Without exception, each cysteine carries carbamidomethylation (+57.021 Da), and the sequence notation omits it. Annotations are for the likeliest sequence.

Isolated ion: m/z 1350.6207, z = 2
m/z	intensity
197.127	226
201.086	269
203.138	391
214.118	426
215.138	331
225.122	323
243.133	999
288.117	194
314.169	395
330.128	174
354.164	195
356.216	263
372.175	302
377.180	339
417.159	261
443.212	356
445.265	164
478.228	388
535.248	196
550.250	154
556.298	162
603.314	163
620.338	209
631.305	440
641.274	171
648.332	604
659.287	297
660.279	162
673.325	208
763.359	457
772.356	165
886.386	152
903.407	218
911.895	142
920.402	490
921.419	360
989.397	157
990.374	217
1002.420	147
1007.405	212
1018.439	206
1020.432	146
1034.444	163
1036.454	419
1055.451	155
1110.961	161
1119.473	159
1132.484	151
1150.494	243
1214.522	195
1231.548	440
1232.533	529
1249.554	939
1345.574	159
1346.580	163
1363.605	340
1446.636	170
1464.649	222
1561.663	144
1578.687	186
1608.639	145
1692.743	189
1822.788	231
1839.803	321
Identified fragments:
int(EA): 201.09
y2: 203.14
b2: 214.12
int(EL-CO): 215.14
int(EL-H2O): 225.12
int(EL): 243.13
int(SEA): 288.12
y3-H2O: 314.17
int(EAE): 330.13
int(ELE-H2O): 354.16
int(LEL): 356.22
int(ELE): 372.18
b3: 377.18
int(SEAE): 417.16
int(EAEL): 443.21
y4: 445.27
b4: 478.23
b5: 535.25
y5-H2O: 556.30
a6: 620.34
b6-NH3: 631.31
b6: 648.33
b7: 763.36
b9: 921.42
b10-H2O: 1018.44
b10: 1036.45
b12-H2O: 1132.48
b12: 1150.49
b13-H2O: 1231.55
b13-NH3: 1232.53
b13: 1249.55
b14-NH3: 1346.58
b14: 1363.61
b15-H2O: 1446.64
b15: 1464.65
b16-NH3: 1561.66
b16: 1578.69
b17: 1692.74
b18-NH3: 1822.79
b18: 1839.80
Rank 1: VNYTGIDGTDGGVNTNNFSEAELELA - 99%
Modified residues: none
Calculated monoisotopic mass: 2699.2198 Da
Error: +2.6 ppm
Backbone bonds with an ion: 17 of 25
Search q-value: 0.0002
Observed mass: 2699.227 Da
Residues the ladder does not order: V1-N2, G8-T9, S19-E22, L23-E24, L25-A26

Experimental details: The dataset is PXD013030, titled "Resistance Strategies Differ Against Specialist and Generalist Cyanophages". The sample: organism: Synechococcus; treatment: cyanophage infection. Peptides were generated by digestion with trypsin. The mass spectrometer used was Q Exactive, with HCD as the fragmentation method.